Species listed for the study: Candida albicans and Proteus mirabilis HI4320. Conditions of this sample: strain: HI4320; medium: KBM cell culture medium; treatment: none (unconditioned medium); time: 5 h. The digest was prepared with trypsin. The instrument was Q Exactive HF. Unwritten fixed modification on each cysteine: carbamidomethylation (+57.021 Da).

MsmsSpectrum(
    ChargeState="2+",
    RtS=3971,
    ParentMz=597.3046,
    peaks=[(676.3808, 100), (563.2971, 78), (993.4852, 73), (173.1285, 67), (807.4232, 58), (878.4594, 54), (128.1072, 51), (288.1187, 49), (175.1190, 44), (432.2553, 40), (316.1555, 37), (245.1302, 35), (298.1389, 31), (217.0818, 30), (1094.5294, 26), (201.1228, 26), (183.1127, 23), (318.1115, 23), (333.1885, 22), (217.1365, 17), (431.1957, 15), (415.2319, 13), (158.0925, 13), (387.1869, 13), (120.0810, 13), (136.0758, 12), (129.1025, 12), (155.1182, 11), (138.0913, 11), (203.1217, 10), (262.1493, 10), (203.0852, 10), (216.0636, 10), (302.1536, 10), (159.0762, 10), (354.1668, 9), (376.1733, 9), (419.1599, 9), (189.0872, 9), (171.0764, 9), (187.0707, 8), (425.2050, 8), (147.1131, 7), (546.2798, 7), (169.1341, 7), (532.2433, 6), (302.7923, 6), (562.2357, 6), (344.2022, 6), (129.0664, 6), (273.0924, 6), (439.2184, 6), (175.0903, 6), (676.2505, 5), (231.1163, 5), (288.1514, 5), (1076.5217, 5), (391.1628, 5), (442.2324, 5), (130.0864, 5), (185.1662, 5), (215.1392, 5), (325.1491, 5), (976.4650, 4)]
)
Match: VTDAMLMVASR, 0.99
Modifications: none
Chemical formula: C49H88N14O16S2
Monoisotopic mass: 1192.5944 Da
Bonds covered: 10 of 10
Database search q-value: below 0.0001
From protein: NAD-dependent malic enzyme (maeA, B4ESY2)
Residues: 482-492
Peak labels: y1-NH3 158.09, int. AS 159.08, a2 173.13, int. AM-CO 175.09, y1 175.12, b2-H2O 183.11, int. DA 187.07, int. TD-CO 189.09, b2 201.12, int. AM 203.09, int. MV-CO 203.12, int. TD 217.08, int. ML-CO 217.14, int. MV 231.12, int. ML 245.13, y2 262.15, int. TDA 288.12, a3 288.15, b3-H2O 298.14, int. MVA 302.15, int. DAM 318.11, y3 333.19, int. LMV 344.20, int. MLM 376.17, b4 387.19, y4-NH3 415.23, int. TDAM 419.16, int. DAML 431.20, y4 432.26, y5 563.30, y6 676.38, y7 807.42, y8 878.46, y9-NH3 976.47, y9 993.49, y10-H2O 1076.52, y10 1094.53